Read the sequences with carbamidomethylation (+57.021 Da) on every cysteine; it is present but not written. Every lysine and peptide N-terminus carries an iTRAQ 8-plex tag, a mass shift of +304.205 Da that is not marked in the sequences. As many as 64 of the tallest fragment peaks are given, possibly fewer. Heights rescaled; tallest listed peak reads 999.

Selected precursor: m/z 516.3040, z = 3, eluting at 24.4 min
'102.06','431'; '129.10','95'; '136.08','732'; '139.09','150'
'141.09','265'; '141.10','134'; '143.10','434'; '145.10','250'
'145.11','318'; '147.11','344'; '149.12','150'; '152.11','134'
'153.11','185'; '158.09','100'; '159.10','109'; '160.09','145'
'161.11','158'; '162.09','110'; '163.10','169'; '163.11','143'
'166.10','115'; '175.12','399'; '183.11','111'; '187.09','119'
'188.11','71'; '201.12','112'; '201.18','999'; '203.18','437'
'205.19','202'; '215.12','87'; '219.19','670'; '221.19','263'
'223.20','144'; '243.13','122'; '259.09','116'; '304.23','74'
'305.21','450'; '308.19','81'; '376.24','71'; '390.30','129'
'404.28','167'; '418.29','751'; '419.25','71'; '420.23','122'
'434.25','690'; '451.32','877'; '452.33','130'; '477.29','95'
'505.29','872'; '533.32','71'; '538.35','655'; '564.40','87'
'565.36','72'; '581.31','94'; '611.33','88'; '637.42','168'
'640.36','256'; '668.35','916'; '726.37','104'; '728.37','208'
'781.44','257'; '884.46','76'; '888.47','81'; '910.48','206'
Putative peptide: EAYLEVSK [strong, 90%]
Modified residues: only the fixed ones
Molecular formula: C56[13C]14H115N15[15N]2O21
Calculated mass: 1545.8864 Da
Intensity explained: 40%
Protein: Lysine--tRNA ligase (lysS, B0JIK2)
Species: Microcystis aeruginosa
Order not fixed by the main ion series: none
Fragment matches:
mz,ion
102.06,E immonium
136.08,Y immonium
305.21,whole tag
434.25,b1
451.32,y1
477.29,a2
505.29,b2
538.35,y2
637.42,y3
640.36,a3
668.35,b3
781.44,b4
910.48,b5

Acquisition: The analysed material came from Microcystis aeruginosa. The study asks how phosphorus limitation changes the proteome of the bloom-forming cyanobacterium Microcystis aeruginosa FACHB-905 and its microcystin production. Cultures were grown for 7 days at 5.4, 0.054 or 0 mg/L phosphorus, and biological replicates were combined in one 8-plex iTRAQ experiment. The runs are the 15 SCX fractions of that single labelled mixture. The sample: strain: FACHB-905; material: cells; medium: BG-11 with varied phosphorus; time: 7 days; mixed conditions: phosphorus 5.4 mg/L (2 replicates), 0.054 mg/L (3 replicates), 0 mg/L (3 replicates); fraction: SCX fraction 7. The protein sample was treated with trypsin for digestion. Instrument: Q Exactive HF; fragmentation: HCD.